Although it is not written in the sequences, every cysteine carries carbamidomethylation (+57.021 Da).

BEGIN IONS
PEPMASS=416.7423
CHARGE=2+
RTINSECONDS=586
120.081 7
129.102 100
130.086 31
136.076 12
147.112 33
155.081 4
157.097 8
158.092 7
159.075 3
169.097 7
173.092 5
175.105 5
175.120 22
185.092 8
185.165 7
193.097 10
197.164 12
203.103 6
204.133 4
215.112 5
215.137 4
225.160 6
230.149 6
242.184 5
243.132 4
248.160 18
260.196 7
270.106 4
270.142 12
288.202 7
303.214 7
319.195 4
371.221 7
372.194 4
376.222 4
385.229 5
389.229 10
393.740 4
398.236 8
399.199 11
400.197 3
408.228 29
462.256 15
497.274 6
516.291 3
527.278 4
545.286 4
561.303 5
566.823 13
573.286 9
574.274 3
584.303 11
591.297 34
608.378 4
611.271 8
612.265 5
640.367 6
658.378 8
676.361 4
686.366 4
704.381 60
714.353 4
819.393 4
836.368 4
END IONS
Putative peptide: KLEISDK, about even; or KLDSELK, less likely
More than one peptide fits the precursor and some of the fragments.
Identified fragments under the best match: 129.10 y_1-H2O, 704.38 y_6, 591.30 y_5, 147.11 y_1, 130.09 y_1-NH3, 408.23 prec-NH3++, 462.26 y_4, 573.29 y_5-H2O, 658.38 a_6, 225.16 b_2-NH3, 242.18 b_2, 686.37 b_6, 574.27 y_5-NH3

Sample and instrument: The sample analysed here came from Arabidopsis thaliana. Experimental condition: strain: Col-0; genotype: wild type; material: thylakoid stroma lamellae fraction. Protein digestion was performed with trypsin. Mass spectrometer: Q Exactive. Fragmentation method: HCD.